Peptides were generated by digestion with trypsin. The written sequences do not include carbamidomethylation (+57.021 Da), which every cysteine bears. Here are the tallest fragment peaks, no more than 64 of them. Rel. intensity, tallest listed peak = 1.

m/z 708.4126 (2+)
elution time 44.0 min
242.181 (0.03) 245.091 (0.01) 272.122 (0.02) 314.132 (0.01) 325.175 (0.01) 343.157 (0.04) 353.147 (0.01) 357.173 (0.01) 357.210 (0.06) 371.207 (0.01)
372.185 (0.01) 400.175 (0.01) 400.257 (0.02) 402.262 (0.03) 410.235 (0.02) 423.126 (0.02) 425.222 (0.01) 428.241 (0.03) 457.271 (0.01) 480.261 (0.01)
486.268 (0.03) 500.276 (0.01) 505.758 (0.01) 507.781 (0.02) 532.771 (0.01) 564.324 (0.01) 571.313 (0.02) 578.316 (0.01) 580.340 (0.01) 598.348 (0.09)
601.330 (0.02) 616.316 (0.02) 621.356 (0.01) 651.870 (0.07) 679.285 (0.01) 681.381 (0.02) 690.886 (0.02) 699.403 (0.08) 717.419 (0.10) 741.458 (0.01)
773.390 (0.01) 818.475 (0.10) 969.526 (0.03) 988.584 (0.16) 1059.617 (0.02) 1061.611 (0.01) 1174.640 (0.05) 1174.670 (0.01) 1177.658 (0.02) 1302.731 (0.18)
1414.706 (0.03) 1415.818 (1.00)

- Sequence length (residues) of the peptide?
  Residues: 14.

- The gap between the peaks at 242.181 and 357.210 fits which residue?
  The match is aspartate (D): gap 115.029, residue mass 115.027.

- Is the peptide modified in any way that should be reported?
  No, none to report.

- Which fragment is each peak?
  402.262: y(4), 717.419: y(7) +PFA, 818.475: y(8) +T, 988.584: y(10) +GI, 1059.617: y(11) +A, 1174.640: y(12) +D, 1302.731: y(13) +K, 651.870: y(13)++, 242.181: b(2) +LK, 357.210: b(3) +D, 428.241: b(4) +A, 598.348: b(6) +GI, 699.403: b(7) +T, 507.781: b(10)++ +PFA, 564.324: b(11)++ +L, 457.271: y(9)-H2O++, 410.235: b(4)-H2O, 580.340: b(6)-H2O, 681.381: b(7)-H2O, 1415.818: precursor, 357.173: internal-DAGI, 372.185: internal-KDAG

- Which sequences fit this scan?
  LKDAGITPFALAAK
Confidence: 99%

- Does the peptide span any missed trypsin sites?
  1, located after K2.

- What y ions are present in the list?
  y4, y7, y8, y10, y11, y12 and y13.

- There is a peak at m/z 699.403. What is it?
  m/z 699.403 is b(7): the first 7 residues (LKDAGIT), charge 1+.

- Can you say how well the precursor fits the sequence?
  Referenced to the computed m/z of 708.4165, the error is -5.5 ppm.